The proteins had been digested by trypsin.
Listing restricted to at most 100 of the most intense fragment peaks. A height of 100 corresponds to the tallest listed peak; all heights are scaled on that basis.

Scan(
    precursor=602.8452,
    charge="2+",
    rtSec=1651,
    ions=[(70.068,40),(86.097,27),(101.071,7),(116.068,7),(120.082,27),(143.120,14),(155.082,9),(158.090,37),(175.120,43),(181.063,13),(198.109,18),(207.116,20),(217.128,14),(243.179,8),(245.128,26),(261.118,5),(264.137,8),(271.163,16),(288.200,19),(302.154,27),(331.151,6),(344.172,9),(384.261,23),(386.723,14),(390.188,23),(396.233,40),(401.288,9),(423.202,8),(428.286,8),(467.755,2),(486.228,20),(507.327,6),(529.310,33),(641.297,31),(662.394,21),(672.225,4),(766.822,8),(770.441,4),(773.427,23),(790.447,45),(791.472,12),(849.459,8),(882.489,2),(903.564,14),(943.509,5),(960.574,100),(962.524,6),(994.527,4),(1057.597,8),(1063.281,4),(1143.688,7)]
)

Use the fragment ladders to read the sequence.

With a charge of 2+, the precursor at m/z 602.8452 amounts to 1203.676 Da as a neutral molecule.

Beginning at water plus a proton (19.018), read the y ions from the C-terminus:
y1 175.120: +156.102 = R
y2 288.200: +113.080 = L/I
y3 401.288: +113.088 = L/I
y5 662.394: +261.106 = tentatively F + N, order unknown
y6 790.447: +128.053 = Q
y? 1057.597: +267.150 = residues not identified by this step
Delta mass, final y ion to intact peptide (MH+): 147.09 = F

b ladder, read from the N-terminal end, beginning with a proton (1.007):
b2 245.128: +244.121 = tentatively F + P, or L/I + M, order unknown
b3 302.154: +57.026 = G

From b 245.128, y 1057.597 and the neutral mass: 97.03 = P
From b 302.154, y 790.447 and the neutral mass: 113.09 = L/I

Together the steps give FPGLQ{261.106}LLR, with each open stretch written as its mass. Each L may be isoleucine.

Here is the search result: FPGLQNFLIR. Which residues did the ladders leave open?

- NF: calculated 261.111, observed 261.106
Calculated mass 1203.676 Da; observed 1203.676 Da.

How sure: 0.99
Matched peaks: imm(P) at 70.068, imm(L/I) at 86.097, imm(Q) at 101.071, imm(F) at 120.082, PG internal at 155.082, y1-NH3 at 158.090, y1 at 175.120, a2 at 217.128, b2 at 245.128, y2 at 288.200, b3 at 302.154, y3-NH3 at 384.261, y3 at 401.288, y9 2+ at 529.310, y5 at 662.394, y6-NH3 at 773.427, y6 at 790.447, y7 at 903.564, y8-NH3 at 943.509, y8 at 960.574, y9 at 1057.597